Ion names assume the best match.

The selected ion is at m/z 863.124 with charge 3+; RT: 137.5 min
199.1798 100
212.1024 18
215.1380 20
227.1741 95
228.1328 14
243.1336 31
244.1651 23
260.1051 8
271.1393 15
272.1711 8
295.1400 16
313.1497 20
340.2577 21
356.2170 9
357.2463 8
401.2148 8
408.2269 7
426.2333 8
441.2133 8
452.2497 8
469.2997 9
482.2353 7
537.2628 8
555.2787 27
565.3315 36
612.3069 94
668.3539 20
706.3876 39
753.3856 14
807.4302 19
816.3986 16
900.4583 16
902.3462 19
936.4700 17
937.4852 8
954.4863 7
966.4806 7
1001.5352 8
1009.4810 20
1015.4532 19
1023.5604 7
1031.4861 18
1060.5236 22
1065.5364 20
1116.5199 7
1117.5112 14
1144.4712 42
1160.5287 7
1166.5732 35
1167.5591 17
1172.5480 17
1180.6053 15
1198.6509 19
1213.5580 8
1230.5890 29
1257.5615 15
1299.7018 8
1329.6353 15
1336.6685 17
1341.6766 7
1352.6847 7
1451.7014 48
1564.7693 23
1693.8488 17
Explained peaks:
* 244.1651 = y2
* 357.2463 = y3
* 706.3876 = y6
* 807.4302 = y7
* 936.4700 = y8
* 1065.5364 = y9
* 1166.5732 = y10
* 1336.6685 = y12
* 1451.7014 = y13
* 1564.7693 = y14
* 1693.8488 = y15
* 954.4863 = y17++
* 227.1741 = b2
* 340.2577 = b3
* 469.2997 = b4
* 1023.5604 = b9
* 228.1328 = y4-NH3++
* 199.1798 = a2
* 212.1024 = int(PN)
* 215.1380 = int(TL)
* 243.1336 = int(IE)
* 295.1400 = int(PNT-H2O)
* 313.1497 = int(PNT)
* 356.2170 = int(IIE)
* 426.2333 = int(PNTL)
* 555.2787 = int(PNTLE)
* 668.3539 = int(PNTLEL)
Match: LIIEPNTLELN(+0.98)GLTEETPHDLPK
Chance of being right: 99%
Mods: deamidation on N11; Molecular formula: C115H187N27O40; Monoisotopic mass: 2586.3429 Da; Matched intensity: 53%; Bond coverage: 15 of 22; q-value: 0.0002; Protein: Protein STE12 (STE12, P13574); Position in protein: 273-295; Measured neutral mass: 2586.350 Da; Order taken from the database: P5-N6, T7-L8, G12-L13, P18-D20, P22-K23

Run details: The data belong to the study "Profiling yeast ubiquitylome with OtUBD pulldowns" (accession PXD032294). Species: Saccharomyces cerevisiae. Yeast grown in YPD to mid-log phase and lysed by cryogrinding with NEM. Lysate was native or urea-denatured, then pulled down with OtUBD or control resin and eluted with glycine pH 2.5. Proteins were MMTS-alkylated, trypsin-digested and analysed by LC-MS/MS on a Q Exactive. Sample details: material: whole cell lysate, affinity pulldown eluate; medium: YPD; time: mid-exponential phase. The peptides result from digestion with trypsin. Source instrument: Q Exactive.